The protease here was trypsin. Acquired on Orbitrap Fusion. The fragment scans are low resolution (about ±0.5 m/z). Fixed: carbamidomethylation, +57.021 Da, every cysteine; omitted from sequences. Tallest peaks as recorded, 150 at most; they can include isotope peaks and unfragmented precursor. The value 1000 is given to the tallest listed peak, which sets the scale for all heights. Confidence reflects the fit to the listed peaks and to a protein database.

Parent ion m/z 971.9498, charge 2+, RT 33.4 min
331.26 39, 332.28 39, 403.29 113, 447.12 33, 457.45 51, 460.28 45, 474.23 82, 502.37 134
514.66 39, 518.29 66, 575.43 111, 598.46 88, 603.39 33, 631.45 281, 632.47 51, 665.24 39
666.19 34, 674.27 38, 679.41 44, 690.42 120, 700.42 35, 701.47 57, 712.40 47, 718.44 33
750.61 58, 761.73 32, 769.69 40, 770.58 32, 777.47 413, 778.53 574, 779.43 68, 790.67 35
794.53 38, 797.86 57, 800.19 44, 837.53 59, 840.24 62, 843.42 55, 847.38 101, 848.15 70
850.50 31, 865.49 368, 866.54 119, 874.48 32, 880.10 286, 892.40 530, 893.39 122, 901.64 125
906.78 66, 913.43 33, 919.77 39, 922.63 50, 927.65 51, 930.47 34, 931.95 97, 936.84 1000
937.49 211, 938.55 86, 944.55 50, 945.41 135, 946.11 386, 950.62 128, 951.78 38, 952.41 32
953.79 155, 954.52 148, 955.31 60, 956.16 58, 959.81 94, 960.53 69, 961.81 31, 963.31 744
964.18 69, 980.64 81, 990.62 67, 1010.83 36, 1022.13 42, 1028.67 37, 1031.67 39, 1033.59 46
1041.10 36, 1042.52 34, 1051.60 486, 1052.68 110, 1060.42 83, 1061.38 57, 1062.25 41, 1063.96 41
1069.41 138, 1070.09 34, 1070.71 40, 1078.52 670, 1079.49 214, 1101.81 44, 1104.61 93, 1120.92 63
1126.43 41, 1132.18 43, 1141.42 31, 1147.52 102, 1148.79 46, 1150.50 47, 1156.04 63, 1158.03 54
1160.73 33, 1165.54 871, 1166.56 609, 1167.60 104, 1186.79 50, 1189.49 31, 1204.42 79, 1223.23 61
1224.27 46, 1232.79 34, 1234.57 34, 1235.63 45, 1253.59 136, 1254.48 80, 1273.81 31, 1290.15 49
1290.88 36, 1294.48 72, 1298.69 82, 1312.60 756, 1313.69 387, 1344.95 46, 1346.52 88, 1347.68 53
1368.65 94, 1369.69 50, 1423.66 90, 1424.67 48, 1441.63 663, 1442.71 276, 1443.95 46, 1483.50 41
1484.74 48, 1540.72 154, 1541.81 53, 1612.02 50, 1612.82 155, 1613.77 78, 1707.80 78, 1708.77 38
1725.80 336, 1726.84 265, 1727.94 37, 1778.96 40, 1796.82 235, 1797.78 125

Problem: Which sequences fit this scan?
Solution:
* ALFAVEFSDADSDDEIAK	very strong

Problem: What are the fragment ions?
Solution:
ion	m/z
y3	331.26
b3	332.28
b4	403.29
y4	460.28
b5	502.37
y5	575.43
a6	603.39
b6	631.45
b6 M+1	632.47
y6	690.42
y7	777.47
b7	778.53
b7 M+1	779.43
a8	837.53
b8-H2O	847.38
b8	865.49
b8 M+1	866.54
y8-H2O	874.48
y16 2+	880.10
y8	892.40
y8 M+1	893.39
y17 2+	936.84
y9-H2O	945.41
parent-H2O 2+	963.31
b9	980.64
b10-H2O	1033.59
b10	1051.60
b10 M+1	1052.68
y10-H2O	1060.42
y10	1078.52
y10 M+1	1079.49
y11-H2O	1147.52
y11	1165.54
b12-H2O	1235.63
b12	1253.59
b12 M+1	1254.48
y12	1312.60
y12 M+1	1313.69
b13	1368.65
b13 M+1	1369.69
y13-H2O	1423.66
y13	1441.63
y13 M+1	1442.71
y14	1540.72
y14 M+1	1541.81
b15	1612.82
b15 M+1	1613.77
b16-H2O	1707.80
b16-H2O M+1	1708.77
b16	1725.80
b16 M+1	1726.84
b17	1796.82
b17 M+1	1797.78